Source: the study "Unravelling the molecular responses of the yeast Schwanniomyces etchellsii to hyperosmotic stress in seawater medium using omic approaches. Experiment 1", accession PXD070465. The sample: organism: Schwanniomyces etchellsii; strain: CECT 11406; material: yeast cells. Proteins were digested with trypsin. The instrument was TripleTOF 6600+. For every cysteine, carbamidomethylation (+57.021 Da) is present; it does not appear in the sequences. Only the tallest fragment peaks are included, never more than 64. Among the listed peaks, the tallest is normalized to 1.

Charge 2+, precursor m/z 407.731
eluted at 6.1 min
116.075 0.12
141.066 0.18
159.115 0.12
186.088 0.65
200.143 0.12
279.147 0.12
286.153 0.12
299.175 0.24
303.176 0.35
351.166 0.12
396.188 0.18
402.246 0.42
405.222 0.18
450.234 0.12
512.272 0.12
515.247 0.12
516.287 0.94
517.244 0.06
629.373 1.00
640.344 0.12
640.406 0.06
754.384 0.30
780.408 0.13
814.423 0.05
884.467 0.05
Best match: ANINVQR, 0.99
Modifications: none
Formula: C33H59N13O11
Calculated monoisotopic mass: 813.4457 Da
Intensity explained: 67%
Bond coverage: 5 of 6
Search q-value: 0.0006
Neutral mass: 813.447 Da
Explained peaks:
116.075 0.12 n/a
141.066 0.18 n/a
159.115 0.12 n/a
186.088 0.65 b2
200.143 0.12 n/a
279.147 0.12 n/a
286.153 0.12 y2-NH3
299.175 0.24 b3
303.176 0.35 y2
351.166 0.12 n/a
396.188 0.18 b4-NH3
402.246 0.42 y3
405.222 0.18 n/a
450.234 0.12 n/a
512.272 0.12 n/a
515.247 0.12 n/a
516.287 0.94 y4
517.244 0.06 n/a
629.373 1.00 y5
640.344 0.12 b6
640.406 0.06 n/a
754.384 0.30 n/a
780.408 0.13 n/a
814.423 0.05 n/a
884.467 0.05 n/a